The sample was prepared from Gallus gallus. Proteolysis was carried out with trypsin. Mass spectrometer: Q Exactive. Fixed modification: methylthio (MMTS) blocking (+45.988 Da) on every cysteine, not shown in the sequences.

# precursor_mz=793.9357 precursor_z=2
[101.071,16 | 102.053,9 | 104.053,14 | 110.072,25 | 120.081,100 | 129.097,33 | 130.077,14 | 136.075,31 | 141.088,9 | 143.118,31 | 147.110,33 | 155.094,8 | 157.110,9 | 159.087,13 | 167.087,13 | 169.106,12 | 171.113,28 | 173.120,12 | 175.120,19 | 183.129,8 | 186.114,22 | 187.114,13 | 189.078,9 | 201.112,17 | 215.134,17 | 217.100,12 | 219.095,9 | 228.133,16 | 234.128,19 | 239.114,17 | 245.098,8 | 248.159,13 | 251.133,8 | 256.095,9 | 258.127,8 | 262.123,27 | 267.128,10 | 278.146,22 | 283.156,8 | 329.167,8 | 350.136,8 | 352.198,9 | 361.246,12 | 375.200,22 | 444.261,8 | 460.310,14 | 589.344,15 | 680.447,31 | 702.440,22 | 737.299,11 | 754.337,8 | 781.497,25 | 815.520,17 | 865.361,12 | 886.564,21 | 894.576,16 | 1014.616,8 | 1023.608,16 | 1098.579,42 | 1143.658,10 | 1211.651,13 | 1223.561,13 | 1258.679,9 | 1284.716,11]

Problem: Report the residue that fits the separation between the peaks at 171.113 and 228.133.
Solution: The difference is 57.020, which corresponds to glycine (G), residue mass 57.021.

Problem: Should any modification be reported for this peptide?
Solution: None.

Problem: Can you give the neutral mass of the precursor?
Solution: From (m/z − 1.00728) × 2 we get 1585.857 Da.

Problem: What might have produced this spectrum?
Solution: GLGTDEQAIIEVLTK 99%

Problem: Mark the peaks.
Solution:
m/z 101.071: imm(Q)
m/z 102.053: imm(E)
m/z 143.118: a2
m/z 171.113: b2
m/z 228.133: b3
m/z 248.159: y2
m/z 361.246: y3
m/z 460.310: y4
m/z 702.440: y6
m/z 754.337: b8-H2O
m/z 815.520: y7
m/z 886.564: y8
m/z 1014.616: y9
m/z 1143.658: y10
m/z 1258.679: y11

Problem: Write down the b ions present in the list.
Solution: b2 and b3.

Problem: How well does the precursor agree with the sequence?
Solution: Computed m/z 793.9354, giving +0.3 ppm error.